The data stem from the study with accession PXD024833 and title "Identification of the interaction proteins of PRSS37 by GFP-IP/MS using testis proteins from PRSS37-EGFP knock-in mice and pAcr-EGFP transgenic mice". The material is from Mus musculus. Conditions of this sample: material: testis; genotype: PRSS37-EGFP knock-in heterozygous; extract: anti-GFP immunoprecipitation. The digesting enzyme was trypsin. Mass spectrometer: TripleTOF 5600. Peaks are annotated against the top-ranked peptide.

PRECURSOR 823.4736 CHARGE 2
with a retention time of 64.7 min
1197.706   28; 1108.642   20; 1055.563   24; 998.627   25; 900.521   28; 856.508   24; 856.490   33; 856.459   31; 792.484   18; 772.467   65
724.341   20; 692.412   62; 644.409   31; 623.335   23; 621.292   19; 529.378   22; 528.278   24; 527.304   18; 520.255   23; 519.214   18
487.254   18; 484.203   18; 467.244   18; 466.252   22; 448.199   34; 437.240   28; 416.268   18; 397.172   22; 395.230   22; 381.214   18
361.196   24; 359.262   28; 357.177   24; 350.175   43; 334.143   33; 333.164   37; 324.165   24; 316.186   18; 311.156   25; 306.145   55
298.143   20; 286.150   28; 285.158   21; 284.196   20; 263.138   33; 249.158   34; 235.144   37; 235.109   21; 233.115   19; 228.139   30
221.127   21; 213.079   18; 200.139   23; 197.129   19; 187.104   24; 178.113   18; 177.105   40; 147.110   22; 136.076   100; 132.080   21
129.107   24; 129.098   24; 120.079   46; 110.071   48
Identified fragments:
  147.11 y1 +K
  359.26 y3 +IV
  529.38 y5 +GI
  998.63 y9
  1197.71 y11 +AQ
  350.18 b3 +SVY
  136.08 imm Y
Peptide candidates:
1. SVYVAQLENIGIIVK | fairly high, 90%
Modifications: none | Precursor error: -7.5 ppm | Explained intensity: 15% | Backbone bonds with an ion: 6 of 14 | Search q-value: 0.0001 | From protein: Structural maintenance of chromosomes protein 1B (Smc1b, Q920F6) | Protein positions: 115-129 | Species: Mus musculus | Neutral mass: 1644.933 Da